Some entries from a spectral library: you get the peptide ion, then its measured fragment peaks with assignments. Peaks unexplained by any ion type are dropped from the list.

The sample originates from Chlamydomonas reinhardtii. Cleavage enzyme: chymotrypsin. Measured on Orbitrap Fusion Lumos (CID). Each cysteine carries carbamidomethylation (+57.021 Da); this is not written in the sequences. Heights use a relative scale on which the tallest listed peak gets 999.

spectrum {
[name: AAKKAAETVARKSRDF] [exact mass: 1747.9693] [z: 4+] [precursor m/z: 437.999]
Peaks
200.139 = 45 b4++
335.698 = 60 b7++
360.535 = 66 y9+++
366.551 = 58 b11+++
399.271 = 108 b4
420.240 = 223 y15++++
420.491 = 231 y15++++ iso1
433.497 = 926 precursor-H2O++++
433.747 = 889 precursor-NH3++++
440.243 = 154 y7++
470.308 = 66 b5
489.777 = 311 y8++
493.607 = 117 y13+++
493.941 = 163 y13+++ iso1
528.637 = 76 b15+++
528.970 = 82 b15+++ iso1
531.792 = 46 y9-NH3++
536.306 = 931 y14+++
536.640 = 999 y14+++ iso1
540.301 = 782 y9++
559.984 = 427 y15+++
560.319 = 588 y15+++ iso1
604.822 = 346 y10++
640.340 = 109 y11++
675.859 = 145 y12++
739.907 = 176 y13++
740.409 = 190 y13++ iso1
}
Assignment confidence: 99%